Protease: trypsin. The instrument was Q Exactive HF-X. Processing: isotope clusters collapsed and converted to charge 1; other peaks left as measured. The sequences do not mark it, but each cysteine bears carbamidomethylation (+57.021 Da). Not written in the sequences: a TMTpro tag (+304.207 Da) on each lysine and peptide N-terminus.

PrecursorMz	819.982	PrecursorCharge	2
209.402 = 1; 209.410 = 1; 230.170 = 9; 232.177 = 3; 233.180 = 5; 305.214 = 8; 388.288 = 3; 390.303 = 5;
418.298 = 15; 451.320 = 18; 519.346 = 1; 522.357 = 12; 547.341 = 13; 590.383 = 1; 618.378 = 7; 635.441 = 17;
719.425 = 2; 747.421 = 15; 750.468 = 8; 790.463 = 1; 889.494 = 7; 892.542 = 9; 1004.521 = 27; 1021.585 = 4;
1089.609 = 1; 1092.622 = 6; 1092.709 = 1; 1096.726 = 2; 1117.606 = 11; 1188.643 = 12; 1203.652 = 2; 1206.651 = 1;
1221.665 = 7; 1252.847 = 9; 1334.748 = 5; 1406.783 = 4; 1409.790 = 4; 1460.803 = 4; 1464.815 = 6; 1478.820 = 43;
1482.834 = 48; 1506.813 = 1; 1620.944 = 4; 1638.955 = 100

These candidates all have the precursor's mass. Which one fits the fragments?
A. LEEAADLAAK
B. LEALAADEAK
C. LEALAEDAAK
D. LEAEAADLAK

Answer: D
Match counts for b and y ions: 10 for A, 10 for B, 10 for C and 16 for D.

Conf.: almost certain, 99%
Peak identities:
  305.214 tag ion
  390.303 a1
  418.298 b1
  451.320 y1
  519.346 a2
  522.357 y2
  547.341 b2
  590.383 a3
  618.378 b3
  635.441 y3
  719.425 a4
  747.421 b4
  750.468 y4
  889.494 b6
  892.542 y6
  1004.521 b7
  1021.585 y7
  1089.609 a8
  1092.622 y8
  1117.606 b8
  1188.643 b9
  1203.652 y9-H2O
  1221.665 y9
  1638.955 precursor